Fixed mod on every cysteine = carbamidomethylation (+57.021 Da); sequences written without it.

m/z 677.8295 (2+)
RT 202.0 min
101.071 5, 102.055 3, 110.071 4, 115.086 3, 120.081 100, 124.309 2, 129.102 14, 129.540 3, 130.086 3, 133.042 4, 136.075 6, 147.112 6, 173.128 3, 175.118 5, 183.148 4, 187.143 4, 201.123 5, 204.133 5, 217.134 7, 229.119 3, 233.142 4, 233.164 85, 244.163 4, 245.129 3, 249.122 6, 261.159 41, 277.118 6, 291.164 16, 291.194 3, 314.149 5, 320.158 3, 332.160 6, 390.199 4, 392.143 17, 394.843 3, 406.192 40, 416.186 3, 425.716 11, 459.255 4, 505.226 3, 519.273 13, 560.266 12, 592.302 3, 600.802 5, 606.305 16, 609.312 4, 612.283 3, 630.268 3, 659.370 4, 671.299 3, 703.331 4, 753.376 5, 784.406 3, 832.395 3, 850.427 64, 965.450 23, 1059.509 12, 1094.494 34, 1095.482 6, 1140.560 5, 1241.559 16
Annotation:
- 147.112: y1 +K
- 204.133: y2 +G
- 291.164: y3 +S
- 406.192: y4 +N(deam)
- 519.273: y5 +I
- 606.305: y6 +S
- 753.376: y7 +F
- 850.427: y8 +P
- 425.716: y8++
- 965.450: y9 +D
- 1094.494: y10 +E
- 1241.559: y11 +F
- 261.159: b2 +IF
- 390.199: b3 +E
- 505.226: b4 +D
- 129.102: y1-H2O
- 130.086: y1-NH3
- 612.283: y11-H2O++
- 233.164: a2
- 173.128: int(SI-CO)
- 201.123: int(SI)
- 217.134: int(PF-CO)
- 229.119: int(IN(deam))
- 245.129: int(PF)
- 249.122: int(FE-CO)
- 277.118: int(FE)
- 314.149: int(PFS-H2O)
- 332.160: int(PFS)
- 392.143: int(FED)
- 560.266: int(PFSIN(deam))
- 102.055: immonium E
- 120.081: immonium F
ID: IFEDPFSIN(deam)SGK
Estimated confidence: firm
Could also be: none found
PTMs: deamidation on N9
Monoisotopic mass: 1353.6452 Da
Cleavages seen: 11 of 11
Protein: Integrin alpha-1 (ITGA1, P56199)
Residues: 1034-1045
Organism: Homo sapiens
Observed mass: 1353.644 Da
Order not shown by the fragments: none

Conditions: The biological source of the sample is Homo sapiens. Recorded for this sample: fraction: 09. MS/MS fragmentation: HCD.